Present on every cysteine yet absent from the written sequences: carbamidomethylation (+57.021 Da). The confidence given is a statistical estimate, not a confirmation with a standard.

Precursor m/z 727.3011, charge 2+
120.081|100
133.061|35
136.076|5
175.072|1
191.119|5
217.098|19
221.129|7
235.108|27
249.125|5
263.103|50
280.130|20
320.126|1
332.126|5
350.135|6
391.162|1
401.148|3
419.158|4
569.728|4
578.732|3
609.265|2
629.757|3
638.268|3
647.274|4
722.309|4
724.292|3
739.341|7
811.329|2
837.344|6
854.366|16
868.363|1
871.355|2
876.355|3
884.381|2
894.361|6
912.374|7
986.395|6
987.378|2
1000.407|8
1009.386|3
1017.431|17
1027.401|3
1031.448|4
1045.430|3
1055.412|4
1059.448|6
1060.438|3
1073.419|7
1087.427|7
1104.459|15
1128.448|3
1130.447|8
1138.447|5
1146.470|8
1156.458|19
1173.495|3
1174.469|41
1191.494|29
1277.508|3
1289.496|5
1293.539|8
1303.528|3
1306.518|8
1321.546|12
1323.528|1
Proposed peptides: {"FDSSYDRDSTFN": 0.99}
Chemical formula: C62H84N16O25
Mass error: +5.7 ppm
Taxon: Homo sapiens
Observed mass: 1452.588 Da
Fragment matches:
ion	m/z
immonium F	120.081
b2	263.103
b10	1174.469
y1	133.061
y10	1191.494
a2	235.108
y2	280.130
b10-H2O	1156.458
y8	1017.431
y7	854.366
y9	1104.459
b11	1321.546
a10	1146.470
y8-NH3	1000.407
y11	1306.518
a11	1293.539
y9-NH3	1087.427
internal-TF-CO	221.129
y6	739.341
b9	1073.419
b3	350.135
b8	986.395
y7-NH3	837.344
y11-NH3	1289.496
immonium Y	136.076
internal-TF	249.125
b3-H2O	332.126
y6-NH3	722.309
b9-H2O	1055.412
b4-H2O	419.158
b11-H2O	1303.528
b10-H2O^2+	578.732
a9	1045.430
y10-H2O	1173.495
b7	871.355
internal-SS	175.072

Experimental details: Sampled organism(s): Homo sapiens. The fragmentation method was HCD.